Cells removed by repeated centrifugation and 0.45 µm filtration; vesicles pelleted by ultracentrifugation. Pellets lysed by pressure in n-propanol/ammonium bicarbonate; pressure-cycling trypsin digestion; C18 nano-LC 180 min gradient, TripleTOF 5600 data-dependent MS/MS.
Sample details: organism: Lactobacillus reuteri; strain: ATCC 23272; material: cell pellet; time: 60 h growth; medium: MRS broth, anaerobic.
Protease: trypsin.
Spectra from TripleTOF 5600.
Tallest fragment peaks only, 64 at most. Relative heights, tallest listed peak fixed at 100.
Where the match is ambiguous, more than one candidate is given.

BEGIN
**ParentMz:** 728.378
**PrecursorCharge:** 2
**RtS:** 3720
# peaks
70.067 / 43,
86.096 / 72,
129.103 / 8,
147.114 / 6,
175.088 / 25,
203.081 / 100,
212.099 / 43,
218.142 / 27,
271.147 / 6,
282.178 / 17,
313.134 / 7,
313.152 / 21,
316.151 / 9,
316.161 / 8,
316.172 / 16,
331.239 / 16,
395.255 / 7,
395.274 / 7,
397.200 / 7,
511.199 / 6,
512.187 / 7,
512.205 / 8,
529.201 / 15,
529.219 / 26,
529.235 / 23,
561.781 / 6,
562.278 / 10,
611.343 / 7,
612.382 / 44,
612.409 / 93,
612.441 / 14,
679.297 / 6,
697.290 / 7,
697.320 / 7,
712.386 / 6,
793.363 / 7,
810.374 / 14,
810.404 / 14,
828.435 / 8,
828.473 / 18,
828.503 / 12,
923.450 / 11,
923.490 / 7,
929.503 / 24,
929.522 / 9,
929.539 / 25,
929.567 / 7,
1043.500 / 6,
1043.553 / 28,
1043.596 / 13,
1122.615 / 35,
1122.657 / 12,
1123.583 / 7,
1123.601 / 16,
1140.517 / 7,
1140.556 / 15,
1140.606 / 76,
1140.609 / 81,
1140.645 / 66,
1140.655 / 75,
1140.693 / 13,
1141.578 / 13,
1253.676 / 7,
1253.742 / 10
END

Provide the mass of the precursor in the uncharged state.
A neutral mass of 1454.741 Da follows from (m/z − 1.00728) × 2.

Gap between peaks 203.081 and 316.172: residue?
A difference of 113.091 is observed; it matches leucine or isoleucine (L/I), residue mass 113.084.

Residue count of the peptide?
Peptide length = 14 residues.

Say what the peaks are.
y1 = 147.11, y2 = 218.14, y3 = 331.24, y6 = 612.41, y8 = 828.47, y9 = 929.52, y10 = 1043.55, y11 = 1140.61, y12 = 1253.74, b2 = 203.08, b3 = 316.17, y1-H2O = 129.10, y11-H2O = 1122.62, y11-NH3 = 1123.60, y11-NH3^2+ = 562.28, b9-H2O = 923.45, a2 = 175.09, int. PN = 212.10, int. AIP = 282.18, int. PNT = 313.15, int. PALI = 395.26, int. DPAL = 397.20, int. PNTTD = 529.22, immonium P = 70.07, immonium L/I = 86.10

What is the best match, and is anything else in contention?
MAIPNTTDPALIAK [high]